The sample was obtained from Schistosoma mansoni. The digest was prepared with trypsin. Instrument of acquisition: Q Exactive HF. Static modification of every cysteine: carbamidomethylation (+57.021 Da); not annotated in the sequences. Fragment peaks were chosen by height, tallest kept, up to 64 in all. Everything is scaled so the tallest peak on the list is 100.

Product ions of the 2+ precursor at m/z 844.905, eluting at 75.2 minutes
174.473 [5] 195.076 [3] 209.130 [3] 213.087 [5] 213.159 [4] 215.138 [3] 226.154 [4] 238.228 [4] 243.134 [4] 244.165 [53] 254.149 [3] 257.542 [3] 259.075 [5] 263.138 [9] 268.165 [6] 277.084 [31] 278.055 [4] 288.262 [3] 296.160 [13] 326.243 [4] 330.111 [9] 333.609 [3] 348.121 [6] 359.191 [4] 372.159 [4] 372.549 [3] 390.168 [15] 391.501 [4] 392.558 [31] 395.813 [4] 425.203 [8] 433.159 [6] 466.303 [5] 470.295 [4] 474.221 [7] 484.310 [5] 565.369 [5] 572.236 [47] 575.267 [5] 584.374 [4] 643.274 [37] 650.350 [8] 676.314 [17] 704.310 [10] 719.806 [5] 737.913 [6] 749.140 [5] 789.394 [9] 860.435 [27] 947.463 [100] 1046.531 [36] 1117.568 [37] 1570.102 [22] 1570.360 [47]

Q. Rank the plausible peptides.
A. {"[Gln->pyro-Glu]-QAIEM[Oxidation]AVSALTTDDPK": "firm"}

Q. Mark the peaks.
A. int. DP at 213.087, int. LT at 215.138, y2-H2O at 226.154, int. IE at 243.134, y2 at 244.165, int. EM[Oxidation]-H2O at 259.075, a3 at 268.165, int. EM[Oxidation] at 277.084, b3 at 296.160, int. EM[Oxidation]A-H2O at 330.111, int. EM[Oxidation]A at 348.121, y3 at 359.191, int. IEM[Oxidation]-H2O at 372.159, int. IEM[Oxidation] at 390.168, b4 at 425.203, int. TTDD at 433.159, y4 at 474.221, b5 at 572.236, y5 at 575.267, b6 at 643.274, y6 at 676.314, y7 at 789.394, y8 at 860.435, y9 at 947.463, y10 at 1046.531, y11 at 1117.568